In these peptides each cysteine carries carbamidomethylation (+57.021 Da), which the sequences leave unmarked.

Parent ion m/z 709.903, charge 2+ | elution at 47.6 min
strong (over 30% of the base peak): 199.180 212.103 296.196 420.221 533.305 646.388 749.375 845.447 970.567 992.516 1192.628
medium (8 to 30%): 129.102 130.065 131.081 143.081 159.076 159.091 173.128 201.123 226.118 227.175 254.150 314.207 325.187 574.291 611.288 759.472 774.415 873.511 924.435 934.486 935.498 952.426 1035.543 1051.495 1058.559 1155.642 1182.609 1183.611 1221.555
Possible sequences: {"LISIFASLNNAQK": 0.99}
PTMs: none
Chemical formula: C64H107N17O19
Calculated monoisotopic mass: 1417.7929 Da
Matched intensity: 32%
Protein's organism: Saccharomyces cerevisiae
Precursor neutral mass: 1417.791 Da
Stretches of unproven order: S7-L8, N9-K13
Interpreted peaks:
- y9, 992.516
- a2, 199.180
- y11, 1192.628
- y8, 845.447
- b3-18, 296.196
- y7, 774.415
- b2, 227.175
- b3, 314.207
- y1-18, 129.102
- y5, 574.291

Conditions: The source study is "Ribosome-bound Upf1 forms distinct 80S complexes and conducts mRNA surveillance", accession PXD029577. The sample is from Saccharomyces cerevisiae. Conditions of this sample: method: Orbitrap Fusion Lumos, C-terminal FLAG tag dataset. Digest: trypsin.